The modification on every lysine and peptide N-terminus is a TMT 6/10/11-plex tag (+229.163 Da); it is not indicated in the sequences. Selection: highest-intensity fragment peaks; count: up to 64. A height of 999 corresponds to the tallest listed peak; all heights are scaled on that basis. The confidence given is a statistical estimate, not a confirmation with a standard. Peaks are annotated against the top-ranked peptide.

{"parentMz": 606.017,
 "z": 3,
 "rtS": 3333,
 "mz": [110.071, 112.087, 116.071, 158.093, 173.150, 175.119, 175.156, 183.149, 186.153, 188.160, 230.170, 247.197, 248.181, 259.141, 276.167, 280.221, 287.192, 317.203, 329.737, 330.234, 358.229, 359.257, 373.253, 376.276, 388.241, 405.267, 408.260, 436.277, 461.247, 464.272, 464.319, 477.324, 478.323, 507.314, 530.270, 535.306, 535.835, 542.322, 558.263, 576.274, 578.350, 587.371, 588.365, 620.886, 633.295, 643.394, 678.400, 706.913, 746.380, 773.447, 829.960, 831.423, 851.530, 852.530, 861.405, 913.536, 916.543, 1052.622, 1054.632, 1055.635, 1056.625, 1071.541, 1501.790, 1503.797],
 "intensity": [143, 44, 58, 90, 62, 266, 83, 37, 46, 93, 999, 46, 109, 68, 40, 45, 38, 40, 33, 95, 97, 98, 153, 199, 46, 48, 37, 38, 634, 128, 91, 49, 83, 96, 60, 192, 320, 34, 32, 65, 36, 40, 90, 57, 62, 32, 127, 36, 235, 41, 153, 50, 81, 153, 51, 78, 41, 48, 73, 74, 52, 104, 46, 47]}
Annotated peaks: {"y1": 175.12, "y2": 276.17, "y4": 461.25, "y5": 576.27, "y6": 633.30, "y7": 746.38, "y8": 861.41, "y10": 1071.54, "b1": 287.19, "b2": 388.24, "b3++": 373.25, "b5++": 478.32, "b6++": 535.84, "b8++": 620.89, "b9++": 678.40, "b10++": 706.91, "y1-NH3": 158.09, "y2-NH3": 259.14, "y5-H2O": 558.26, "R-NH3 immonium": 112.09, "whole tag": 230.17}
Call: GTKPIDLGN[Deamidated]GQTR - 0.99
Calculated monoisotopic mass: 1815.0256 Da
Share of listed intensity explained: 53%
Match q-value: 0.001
From protein: Fumarylacetoacetase (FAH, P16930)

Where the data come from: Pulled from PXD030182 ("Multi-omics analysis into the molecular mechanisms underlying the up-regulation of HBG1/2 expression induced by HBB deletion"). The sample derives from Homo sapiens. Conditions of this sample: strain: HUDEP2; material: cells; mixed conditions: wild type and HBB knockout. Proteolysis: trypsin. Mass spectrometer LTQ Orbitrap, fragmentation HCD.